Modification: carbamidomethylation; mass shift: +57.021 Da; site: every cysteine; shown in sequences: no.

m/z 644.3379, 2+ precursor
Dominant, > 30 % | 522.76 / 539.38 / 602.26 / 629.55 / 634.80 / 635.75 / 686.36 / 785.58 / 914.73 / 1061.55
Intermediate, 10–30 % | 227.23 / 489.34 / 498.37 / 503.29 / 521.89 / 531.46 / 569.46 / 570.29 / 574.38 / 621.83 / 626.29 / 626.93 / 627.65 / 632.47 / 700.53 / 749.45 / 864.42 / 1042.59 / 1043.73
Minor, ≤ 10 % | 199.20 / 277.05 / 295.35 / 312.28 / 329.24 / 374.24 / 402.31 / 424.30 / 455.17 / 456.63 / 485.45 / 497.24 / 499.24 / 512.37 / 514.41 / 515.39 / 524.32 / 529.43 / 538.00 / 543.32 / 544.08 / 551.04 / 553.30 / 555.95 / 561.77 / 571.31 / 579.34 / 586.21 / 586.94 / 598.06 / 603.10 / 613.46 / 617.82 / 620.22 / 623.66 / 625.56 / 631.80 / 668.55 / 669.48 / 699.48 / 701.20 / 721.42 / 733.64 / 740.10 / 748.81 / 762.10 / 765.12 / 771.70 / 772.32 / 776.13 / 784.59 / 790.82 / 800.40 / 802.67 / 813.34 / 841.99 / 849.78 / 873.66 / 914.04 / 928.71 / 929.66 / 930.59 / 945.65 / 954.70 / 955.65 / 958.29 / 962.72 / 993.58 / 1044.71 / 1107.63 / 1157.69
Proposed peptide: ILFEVFDENR(+6) (secure)
Modifications: a heavy SILAC label on R10; Chemical formula: C53[13C]6H88N14O18; Explained intensity: 44%; Cleavages seen: 8 of 9; Order not fixed by the main ion series: none
Annotated peaks: 199.20 a2; 227.23 b2; 295.35 y2; 374.24 b3; 424.30 y3; 485.45 b4-H2O; 503.29 b4; 531.46 y8++; 539.38 y4; 574.38 a5; 602.26 b5; 603.10 b5 iso1; 635.75 p-H2O++; 686.36 y5; 749.45 b6; 785.58 y6; 864.42 b7; 914.73 y7; 993.58 b8; 1061.55 y8; 1107.63 b9; 1157.69 y9-NH3

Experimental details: The sample under study is from Mus musculus. Conditions of this sample: strain: TtT/GF; material: cultured cells; silac mix: vehicle (light) and SB431542 TGFβ receptor I inhibitor (heavy); fraction: fraction 3. The protein sample was treated with trypsin for digestion. Instrument | LTQ Orbitrap. Low-resolution MS/MS; allow 0.5 m/z on fragment masses.